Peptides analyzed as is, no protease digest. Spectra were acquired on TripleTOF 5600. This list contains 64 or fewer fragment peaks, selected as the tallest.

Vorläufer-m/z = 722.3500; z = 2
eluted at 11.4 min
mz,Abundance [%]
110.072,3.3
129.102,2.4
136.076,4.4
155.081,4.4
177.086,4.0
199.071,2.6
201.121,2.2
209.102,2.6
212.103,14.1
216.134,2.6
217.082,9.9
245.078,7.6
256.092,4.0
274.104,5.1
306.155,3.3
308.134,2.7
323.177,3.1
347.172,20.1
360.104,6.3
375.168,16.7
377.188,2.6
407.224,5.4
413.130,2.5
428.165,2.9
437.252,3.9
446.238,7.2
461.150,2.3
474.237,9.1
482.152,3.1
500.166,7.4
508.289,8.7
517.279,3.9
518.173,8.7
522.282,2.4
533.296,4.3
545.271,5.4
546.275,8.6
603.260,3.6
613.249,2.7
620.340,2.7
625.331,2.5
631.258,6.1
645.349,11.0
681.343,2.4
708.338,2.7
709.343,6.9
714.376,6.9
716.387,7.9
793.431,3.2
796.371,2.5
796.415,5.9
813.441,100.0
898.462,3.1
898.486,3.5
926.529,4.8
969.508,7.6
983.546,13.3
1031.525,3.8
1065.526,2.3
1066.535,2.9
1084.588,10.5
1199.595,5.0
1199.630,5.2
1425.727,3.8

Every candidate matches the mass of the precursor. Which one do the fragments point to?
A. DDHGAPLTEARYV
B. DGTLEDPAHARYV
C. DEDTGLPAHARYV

Candidate C. Totals of matched b and y ions: 2 for A, 8 for B and 15 for C.

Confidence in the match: very strong, 99%
Identified fragments: 813.44: y7 | 983.55: y9 | 645.35: y5 | 1084.59: y10 | 217.08: a2 | 508.29: y4 | 518.17: b5 | 716.39: y6 | 245.08: b2 | 500.17: b5-H2O | 360.10: b3 | 631.26: b6 | 796.42: y7-NH3 | 407.22: y7^2 | 1199.63: y11 | 274.10: DTG internal | 926.53: y8 | 136.08: Imm-Y | 533.30: PAHAR internal | 256.09: DTG-H2O internal | 437.25: y3 | 603.26: a6 | 306.16: PAH internal | 110.07: Imm-H | 613.25: b6-H2O | 209.10: AH internal | 461.15: b4
Probable second peptide in the scan: PGGYVAYSKAATVTG [z=2] - 155.08: b2 | 177.09: y2 | 212.10: b3 | 375.17: b4 | 474.24: b5 | 545.27: b6 | 708.34: b7